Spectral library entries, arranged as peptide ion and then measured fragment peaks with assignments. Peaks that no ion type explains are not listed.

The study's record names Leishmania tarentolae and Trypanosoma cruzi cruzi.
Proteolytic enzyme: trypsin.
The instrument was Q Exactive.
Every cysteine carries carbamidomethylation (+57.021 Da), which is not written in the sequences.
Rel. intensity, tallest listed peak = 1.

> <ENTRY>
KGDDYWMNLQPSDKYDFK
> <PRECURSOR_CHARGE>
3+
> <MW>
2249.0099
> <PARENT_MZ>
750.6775
#Mass	Rel. Int.	Ion
159.092	0.236	imm. W
200.140	0.120	int NL-CO
226.119	0.067	int QP
228.134	0.094	int NL
246.090	0.189	int MN
294.181	0.565	y2
300.119	0.069	int PSD
409.208	0.067	y3
416.177	0.106	b4
428.213	0.158	int PSDK
572.270	0.096	y4
579.241	0.163	b5
591.273	0.103	int PSDKY
706.306	0.261	int PSDKYD
765.315	0.369	b6
896.361	0.400	b7
902.424	0.094	y7
993.382	0.136	b8-NH3
999.480	1.000	y8
1010.404	0.444	b8
1110.507	0.094	y9-NH3
1111.503	0.100	y9-NH3 isotope
1123.488	0.159	b9
END
Estimated probability: 0.99

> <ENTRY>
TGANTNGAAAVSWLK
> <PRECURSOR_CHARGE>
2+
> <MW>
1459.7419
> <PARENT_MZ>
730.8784
#Mass	Rel. Int.	Ion
129.066	0.090	int GA
129.102	0.217	y1-H2O
130.086	0.204	y1-NH3
131.082	0.137	a2
147.113	0.391	y1
159.077	1.000	b2
159.092	0.313	imm. W
186.087	0.172	int AN
188.103	0.103	int NT-CO
198.088	0.106	int NT-H2O
216.098	0.289	int NT
230.113	0.467	b3
243.109	0.167	int GAN
260.197	0.393	y2
274.118	0.121	int SW
326.145	0.091	b4-H2O
344.157	0.335	b4
427.193	0.111	b5-H2O
445.205	0.113	b5
446.276	0.300	y3
533.308	0.681	y4
632.377	0.284	y5
703.417	0.306	y6
774.452	0.518	y7
845.489	0.244	y8
902.510	0.657	y9
1016.555	0.562	y10
1117.600	0.319	y11
1231.638	0.126	y12
END
Estimated probability: 0.99

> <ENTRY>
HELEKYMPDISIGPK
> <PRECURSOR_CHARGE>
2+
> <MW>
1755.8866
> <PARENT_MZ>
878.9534
#Mass	Rel. Int.	Ion
129.102	0.565	y1-H2O
239.110	0.296	a2
249.097	0.503	b2-H2O
267.108	0.883	b2
301.186	1.000	y3
362.180	0.497	b3-H2O
380.191	0.428	b3
509.234	0.441	b4
614.390	0.343	y6
826.462	0.458	y8
870.444	0.473	prec-NH3++
931.436	0.364	b7
957.501	0.542	y9
1120.558	0.626	y10
1248.671	0.362	y11
1377.733	0.449	y12
END
Estimated probability: 0.99